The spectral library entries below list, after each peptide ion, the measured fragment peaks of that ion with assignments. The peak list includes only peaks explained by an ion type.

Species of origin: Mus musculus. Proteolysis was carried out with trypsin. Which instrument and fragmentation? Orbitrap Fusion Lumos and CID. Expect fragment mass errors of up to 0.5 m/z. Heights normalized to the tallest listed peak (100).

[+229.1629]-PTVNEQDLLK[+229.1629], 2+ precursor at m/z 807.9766
376.3	35	y1
400.3	4	a2
410.3	3	b2-H2O
428.3	15	b2
489.4	14	y2
499.3	10	a3
509.2	6	b3-H2O
527.3	17	b3
602.4	86	y3
603.4	7	y3 isotope
613.3	2	a4
641.4	15	b4
699.4	3	y4-H2O
717.4	15	y4
742.4	5	a5
770.3	28	b5
799.2	86	prec-H2O++
845.4	16	y5
846.4	3	y5 isotope
898.4	11	b6
956.5	4	y6-H2O
974.4	9	y6
996.5	5	b7-NH3
1013.5	100	b7
1088.7	42	y7
1126.7	26	b8
1187.7	11	y8
1211.7	3	a9
1239.7	33	b9
1288.8	7	y9
P(correct): 0.99

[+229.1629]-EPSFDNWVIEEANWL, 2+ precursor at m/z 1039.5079
359.2	2	b1
743.3	2	y6-H2O
761.3	4	y6
874.3	4	y7
973.9	100	y8
1105.3	4	b7
1204.6	11	b8
1317.7	14	b9
1318.9	2	b9 isotope
1446.7	6	b10
1447.6	2	b10 isotope
1575.7	4	b11
1646.9	6	b12
1647.8	1	b12 isotope
1719.7	4	y14
1760.9	5	b13
1761.8	1	b13 isotope
P(correct): 0.99